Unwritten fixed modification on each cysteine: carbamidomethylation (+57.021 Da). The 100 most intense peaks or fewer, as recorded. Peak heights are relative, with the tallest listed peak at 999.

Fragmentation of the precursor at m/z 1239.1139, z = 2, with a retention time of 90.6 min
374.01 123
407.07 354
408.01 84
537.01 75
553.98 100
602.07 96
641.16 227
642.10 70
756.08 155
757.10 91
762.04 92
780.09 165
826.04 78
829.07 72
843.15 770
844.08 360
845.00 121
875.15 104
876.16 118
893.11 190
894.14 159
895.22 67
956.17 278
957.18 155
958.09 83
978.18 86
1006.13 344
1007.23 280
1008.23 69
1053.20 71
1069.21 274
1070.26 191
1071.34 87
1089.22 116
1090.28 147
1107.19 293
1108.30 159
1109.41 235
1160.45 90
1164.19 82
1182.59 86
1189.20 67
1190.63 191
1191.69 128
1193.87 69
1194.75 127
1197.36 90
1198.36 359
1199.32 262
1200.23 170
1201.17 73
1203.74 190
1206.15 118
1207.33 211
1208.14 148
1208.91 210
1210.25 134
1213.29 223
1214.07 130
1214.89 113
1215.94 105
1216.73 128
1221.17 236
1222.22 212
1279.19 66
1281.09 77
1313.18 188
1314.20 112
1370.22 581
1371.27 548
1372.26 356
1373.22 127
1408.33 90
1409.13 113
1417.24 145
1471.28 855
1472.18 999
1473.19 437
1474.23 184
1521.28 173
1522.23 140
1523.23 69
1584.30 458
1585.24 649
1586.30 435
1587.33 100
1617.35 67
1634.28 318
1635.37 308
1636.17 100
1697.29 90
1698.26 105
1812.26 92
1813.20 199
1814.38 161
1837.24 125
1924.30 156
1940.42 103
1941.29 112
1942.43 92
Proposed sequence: M(+15.99)LLYQDIITGDELLSDSFPYK
Confidence: very strong
Mods: oxidation on M1
Molecular formula: C113H173N23O37S
Calculated mass: 2476.2083 Da
Intensity explained: 48%
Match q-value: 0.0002
Peaks accounted for: 374.01 (b3), 407.07 (y3), 408.01 (y3 13C), 553.98 (y4), 641.16 (y5), 642.10 (y5 13C), 756.08 (y6), 757.10 (y6 13C), 762.04 (b6-H2O), 780.09 (b6), 826.04 (y7-NH3), 843.15 (y7), 844.08 (y7 13C), 875.15 (b7-H2O), 876.16 (b7-NH3), 893.11 (b7), 956.17 (y8), 957.18 (y8 13C), 978.18 (a8), 1006.13 (b8), 1007.23 (b8 13C), 1069.21 (y9), 1070.26 (y9 13C), 1089.22 (b9-H2O), 1090.28 (b9-NH3), 1107.19 (b9), 1108.30 (b9 13C), 1164.19 (b10), 1198.36 (y10), 1199.32 (y10 13C), 1279.19 (b11), 1313.18 (y11), 1314.20 (y11 13C), 1370.22 (y12), 1371.27 (y12 13C), 1408.33 (b12), 1471.28 (y13), 1521.28 (b13), 1522.23 (b13 13C), 1584.30 (y14), 1617.35 (b14-NH3)

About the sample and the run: For digestion, trypsin was used. The peptide ions were fragmented by CID. Low-resolution MS/MS; allow 0.5 m/z on fragment masses.